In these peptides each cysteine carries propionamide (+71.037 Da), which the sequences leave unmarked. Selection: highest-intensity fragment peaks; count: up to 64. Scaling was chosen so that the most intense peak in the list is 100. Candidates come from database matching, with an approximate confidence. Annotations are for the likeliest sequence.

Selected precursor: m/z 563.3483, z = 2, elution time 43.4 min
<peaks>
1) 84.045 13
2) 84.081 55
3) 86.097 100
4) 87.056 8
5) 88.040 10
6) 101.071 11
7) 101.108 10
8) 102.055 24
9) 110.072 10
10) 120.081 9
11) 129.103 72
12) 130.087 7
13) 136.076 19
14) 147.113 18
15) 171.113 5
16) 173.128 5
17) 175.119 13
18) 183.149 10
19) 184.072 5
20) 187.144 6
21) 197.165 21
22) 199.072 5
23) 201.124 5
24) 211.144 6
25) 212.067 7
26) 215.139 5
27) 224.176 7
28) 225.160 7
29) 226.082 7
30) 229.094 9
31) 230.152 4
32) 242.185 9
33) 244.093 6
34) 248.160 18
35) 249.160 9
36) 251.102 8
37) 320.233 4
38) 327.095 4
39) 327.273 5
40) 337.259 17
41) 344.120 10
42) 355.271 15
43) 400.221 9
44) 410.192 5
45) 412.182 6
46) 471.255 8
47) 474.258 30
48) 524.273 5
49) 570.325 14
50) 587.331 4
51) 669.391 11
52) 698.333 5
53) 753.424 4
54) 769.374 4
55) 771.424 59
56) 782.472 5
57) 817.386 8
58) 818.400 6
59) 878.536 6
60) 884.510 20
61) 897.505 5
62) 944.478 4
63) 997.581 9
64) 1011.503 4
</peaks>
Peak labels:
84.05  immonium E-H2O
84.08  immonium K-NH3
86.10  immonium L/I
101.11  a1
102.06  immonium E
129.10  y1-H2O
130.09  y1-NH3
147.11  y1
173.13  int(SL-CO)
183.15  int(LP-CO)
201.12  int(SL)
211.14  int(LP)
224.18  b2-H2O
225.16  b2-NH3
230.15  y2-H2O
242.19  b2
248.16  y2
327.27  a3
337.26  b3-H2O
355.27  b3
474.26  y4
524.27  int(PSLPE)
587.33  y5
753.42  y7-H2O
771.42  y7
878.54  b8
884.51  y8
997.58  y9
Proposed peptide: KLLPSLPETK
Certainty: 0.99
PTMs: none
Chemical formula: C52H92N12O15
Calculated monoisotopic mass: 1124.6805 Da
Explained intensity: 66%
Bonds covered: 7 of 9
Residues the ladder does not order: P4-S5, P7-E8

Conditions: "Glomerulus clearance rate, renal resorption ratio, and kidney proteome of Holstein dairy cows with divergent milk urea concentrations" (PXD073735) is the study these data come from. Taxon: Bos taurus. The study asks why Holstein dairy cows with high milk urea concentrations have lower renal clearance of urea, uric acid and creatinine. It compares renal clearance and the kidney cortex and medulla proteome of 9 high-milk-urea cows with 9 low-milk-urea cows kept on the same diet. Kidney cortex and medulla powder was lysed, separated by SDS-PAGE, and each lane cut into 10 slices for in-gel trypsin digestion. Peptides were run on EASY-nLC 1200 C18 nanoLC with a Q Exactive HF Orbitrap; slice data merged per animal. Experimental condition: strain: German Holstein; material: kidney cortex and medulla; medium: total mixed ration, 15% crude protein. Digestion protease: trypsin. Mass spectrometer used: Q Exactive HF.